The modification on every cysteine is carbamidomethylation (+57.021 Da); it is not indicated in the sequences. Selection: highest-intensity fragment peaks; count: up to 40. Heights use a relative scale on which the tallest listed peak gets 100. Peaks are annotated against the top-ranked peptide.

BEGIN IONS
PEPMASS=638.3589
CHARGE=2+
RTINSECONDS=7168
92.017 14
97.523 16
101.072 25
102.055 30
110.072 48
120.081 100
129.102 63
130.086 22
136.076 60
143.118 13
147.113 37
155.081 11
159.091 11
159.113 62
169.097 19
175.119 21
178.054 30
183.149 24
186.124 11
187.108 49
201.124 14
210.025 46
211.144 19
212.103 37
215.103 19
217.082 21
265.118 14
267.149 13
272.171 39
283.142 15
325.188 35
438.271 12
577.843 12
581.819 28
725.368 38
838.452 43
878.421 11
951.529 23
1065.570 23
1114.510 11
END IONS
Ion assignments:
y(1)-H2O	129.102
immonium Y	136.076
y(7)	838.452
y(6)	725.368
y(1)	147.113
b(3)	325.188
y(10)²⁺	581.819
a(2)	183.149
y(8)	951.529
y(9)	1065.570
y(1)-NH3	130.086
b(2)	211.144
b(4)	438.271
Top candidate: IPNLLMNAYVK
Assignment confidence: very high
Modified residues: none
Explained intensity: 37%
Cleavages seen: 6 of 10

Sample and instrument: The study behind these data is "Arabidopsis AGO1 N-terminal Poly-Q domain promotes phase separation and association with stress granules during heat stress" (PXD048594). The sample derives from Arabidopsis thaliana. Conditions of this sample: material: seedlings, GFP immunoprecipitate. The proteins had been digested by trypsin. Data acquired on Q Exactive Plus.